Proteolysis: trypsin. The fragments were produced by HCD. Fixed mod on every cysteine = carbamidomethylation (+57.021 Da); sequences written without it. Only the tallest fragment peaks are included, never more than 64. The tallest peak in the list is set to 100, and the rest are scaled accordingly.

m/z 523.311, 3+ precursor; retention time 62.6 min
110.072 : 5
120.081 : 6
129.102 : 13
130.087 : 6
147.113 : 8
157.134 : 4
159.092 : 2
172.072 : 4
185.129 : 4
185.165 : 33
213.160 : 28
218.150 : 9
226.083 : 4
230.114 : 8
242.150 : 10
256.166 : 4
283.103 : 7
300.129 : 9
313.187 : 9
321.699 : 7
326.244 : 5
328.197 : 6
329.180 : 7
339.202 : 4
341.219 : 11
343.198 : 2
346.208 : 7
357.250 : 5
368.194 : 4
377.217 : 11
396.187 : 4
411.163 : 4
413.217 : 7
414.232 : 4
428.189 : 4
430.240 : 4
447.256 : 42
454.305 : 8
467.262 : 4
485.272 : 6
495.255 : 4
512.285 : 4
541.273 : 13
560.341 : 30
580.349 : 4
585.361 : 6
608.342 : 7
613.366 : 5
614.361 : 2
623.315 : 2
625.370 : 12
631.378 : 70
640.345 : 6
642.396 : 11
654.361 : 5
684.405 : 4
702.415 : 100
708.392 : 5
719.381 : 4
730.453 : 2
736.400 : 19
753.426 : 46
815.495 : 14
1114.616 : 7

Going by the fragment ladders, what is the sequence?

Converting the precursor at m/z 523.311 (3+) to neutral mass gives 1566.911 Da.

y ladder, read from the C-terminal end, beginning with water plus a proton (19.018):
y1 147.113: +128.095 = K
y2 218.150: +71.037 = A
y3 346.208: +128.058 = Q
y4 447.256: +101.048 = T
y5 560.341: +113.085 = L/I
y6 631.378: +71.037 = A
y7 702.415: +71.037 = A
y8 815.495: +113.080 = L/I
y 1114.616: +299.121 = an unresolved gap
Subtracting the last y ion from MH+: 453.30 = an unresolved gap

b ladder, read from the N-terminal end, beginning with a proton (1.007):
b2 213.160: +212.153 = a mass that would fit L/I + V
b3 326.244: +113.084 = L/I
b4 454.305: +128.061 = Q
b6 625.370: +171.065 = a mass that would fit G + N
b7 753.426: +128.056 = Q

So far the sequence reads [gap 212.153]LQ[gap 171.065]QLAALTQAK, with masses in place of the unread parts. L stands for leucine or isoleucine, which have the same mass.

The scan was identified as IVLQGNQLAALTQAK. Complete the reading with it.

Gap 212.153 -> IV (212.152)
Gap 171.065 -> GN (171.064)
Whole peptide: calculated 1566.909 Da, measured 1566.911.

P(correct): 0.99
Marked peaks: 129.102 y1-H2O, 130.087 y1-NH3, 147.113 y1, 157.134 int LA-CO, 172.072 int GN, 185.129 int LA, 185.165 a2, 213.160 b2, 218.150 y2, 230.114 int TQ, 242.150 int LQ, 256.166 int LAA, 300.129 int QGN, 313.187 int QLA, 326.244 b3, 328.197 y3-H2O, 329.180 y3-NH3, 341.219 int VLQ, 343.198 y7-NH3^2, 346.208 y3, 413.217 int LQGN, 414.232 int ALTQ, 428.189 int QGNQ, 447.256 y4, 454.305 b4, 560.341 y5, 608.342 b6-NH3, 613.366 y6-H2O, 625.370 b6, 631.378 y6, 684.405 y7-H2O, 702.415 y7, 736.400 b7-NH3, 753.426 b7, 815.495 y8, 1114.616 y11